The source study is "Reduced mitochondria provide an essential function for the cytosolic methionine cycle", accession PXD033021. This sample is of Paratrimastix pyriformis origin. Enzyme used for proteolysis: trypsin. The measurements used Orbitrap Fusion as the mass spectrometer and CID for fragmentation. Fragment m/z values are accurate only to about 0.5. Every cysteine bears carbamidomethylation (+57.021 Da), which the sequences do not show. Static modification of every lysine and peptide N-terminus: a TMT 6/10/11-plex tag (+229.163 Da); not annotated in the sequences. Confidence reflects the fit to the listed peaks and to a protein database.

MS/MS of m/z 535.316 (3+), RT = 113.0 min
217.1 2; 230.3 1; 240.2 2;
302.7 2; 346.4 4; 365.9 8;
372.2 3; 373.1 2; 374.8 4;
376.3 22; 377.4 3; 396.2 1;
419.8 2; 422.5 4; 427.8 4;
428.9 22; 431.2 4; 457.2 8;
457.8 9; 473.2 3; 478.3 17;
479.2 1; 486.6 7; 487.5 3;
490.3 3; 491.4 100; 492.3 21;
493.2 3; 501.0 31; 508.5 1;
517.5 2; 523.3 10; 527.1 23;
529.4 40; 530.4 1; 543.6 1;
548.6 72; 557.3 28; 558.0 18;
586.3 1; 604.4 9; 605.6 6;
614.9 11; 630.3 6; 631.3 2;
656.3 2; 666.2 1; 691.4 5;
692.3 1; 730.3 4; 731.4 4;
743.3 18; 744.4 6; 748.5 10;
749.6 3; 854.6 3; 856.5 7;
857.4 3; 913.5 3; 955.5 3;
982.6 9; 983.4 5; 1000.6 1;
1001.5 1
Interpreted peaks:
y2	491.4
b9-18^2	548.6
prec-18^3	529.4
b8^2	501.0
b9^2	557.3
y1	376.3
b6^2	428.9
y2 isotope	492.3
b5	743.3
b10^2	614.9
y5	748.5
y3	604.4
b8-18	982.6
b6	856.5
b5 isotope	744.4
b4	630.3
b8-18 isotope	983.4
y4	691.4
y4^2	346.4
y5^2	374.8
y6^2	431.2
y1 isotope	377.4
b5^2	372.2
b7	913.5
y5 isotope	749.6
b6 isotope	857.4
b4 isotope	631.3
y4 isotope	692.3
Plausible peptides:
- AEAEILGSLDK - 0.99
Formula: C65[13C]8H124N14[15N]2O23; Theoretical neutral mass: 1602.9234 Da; Matched intensity: 74%; Bond coverage: 7 of 10; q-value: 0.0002; Source protein: Sel1 repeat family protein (PAPYR_2191, A0ABQ8UR09); Location: 49-59; Taxon: Paratrimastix pyriformis